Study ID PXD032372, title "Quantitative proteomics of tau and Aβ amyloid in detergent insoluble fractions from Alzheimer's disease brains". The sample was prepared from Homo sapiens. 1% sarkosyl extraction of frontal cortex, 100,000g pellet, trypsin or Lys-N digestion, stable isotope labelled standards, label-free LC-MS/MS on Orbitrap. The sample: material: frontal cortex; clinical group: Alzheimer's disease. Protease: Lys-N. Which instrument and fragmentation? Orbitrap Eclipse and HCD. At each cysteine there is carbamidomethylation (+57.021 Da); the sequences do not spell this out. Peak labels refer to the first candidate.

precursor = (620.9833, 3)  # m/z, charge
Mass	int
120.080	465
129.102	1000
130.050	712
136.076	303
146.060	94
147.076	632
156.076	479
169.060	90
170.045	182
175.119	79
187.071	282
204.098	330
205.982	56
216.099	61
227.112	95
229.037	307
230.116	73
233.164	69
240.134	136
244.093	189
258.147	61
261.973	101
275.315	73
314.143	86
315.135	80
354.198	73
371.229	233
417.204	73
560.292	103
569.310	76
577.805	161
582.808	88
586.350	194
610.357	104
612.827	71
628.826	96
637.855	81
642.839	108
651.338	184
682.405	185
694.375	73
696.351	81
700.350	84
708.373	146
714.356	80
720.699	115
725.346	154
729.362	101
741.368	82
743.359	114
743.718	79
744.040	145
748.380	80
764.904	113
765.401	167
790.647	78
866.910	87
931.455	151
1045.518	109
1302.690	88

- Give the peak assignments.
  120.080 imm(F), 130.050 y1-NH3, 147.076 y1, 187.071 y2-NH3, 204.098 y2, 240.134 b2-H2O, 258.147 b2, 354.198 b3-NH3, 371.229 b3, 577.805 b10(2+), 651.338 b11(2+), 764.904 b13(2+), 765.401 b13(2+) iso1

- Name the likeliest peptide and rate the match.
  1. KELPTLKDNDFINEGQ, secure